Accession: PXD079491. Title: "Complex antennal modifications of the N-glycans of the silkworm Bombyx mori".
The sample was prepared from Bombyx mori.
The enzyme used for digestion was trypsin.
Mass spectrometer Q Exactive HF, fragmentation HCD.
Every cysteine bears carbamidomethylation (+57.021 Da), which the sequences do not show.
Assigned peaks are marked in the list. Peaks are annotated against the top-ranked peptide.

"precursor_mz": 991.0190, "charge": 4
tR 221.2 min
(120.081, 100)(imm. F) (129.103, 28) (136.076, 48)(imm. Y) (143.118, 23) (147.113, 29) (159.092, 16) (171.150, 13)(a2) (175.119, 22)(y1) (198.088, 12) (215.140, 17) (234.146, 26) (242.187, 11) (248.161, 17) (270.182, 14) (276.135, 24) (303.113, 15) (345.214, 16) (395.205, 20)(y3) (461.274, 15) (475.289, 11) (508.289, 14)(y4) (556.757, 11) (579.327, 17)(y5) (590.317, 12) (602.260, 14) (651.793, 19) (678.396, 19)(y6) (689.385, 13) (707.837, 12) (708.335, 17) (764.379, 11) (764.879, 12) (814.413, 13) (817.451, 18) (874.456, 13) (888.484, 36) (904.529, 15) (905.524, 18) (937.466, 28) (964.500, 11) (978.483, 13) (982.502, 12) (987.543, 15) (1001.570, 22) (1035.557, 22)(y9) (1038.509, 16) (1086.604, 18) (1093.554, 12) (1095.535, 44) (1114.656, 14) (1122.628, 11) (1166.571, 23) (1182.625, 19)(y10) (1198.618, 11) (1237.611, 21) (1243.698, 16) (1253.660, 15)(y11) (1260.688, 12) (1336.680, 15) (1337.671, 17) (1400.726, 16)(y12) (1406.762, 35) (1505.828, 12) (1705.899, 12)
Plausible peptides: {"VVPEYCVQLTETEVLNQAFNLLFAFDEIVALGYR": "90%"}
Mods: only the fixed ones | Chemical formula: C183H278N42O54S | Precursor mass error: +11.3 ppm | Bond coverage: 9 of 33 | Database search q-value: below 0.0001 | Protein match: Coatomer subunit delta (COPD, D2Y4R5) | Organism: Bombyx mori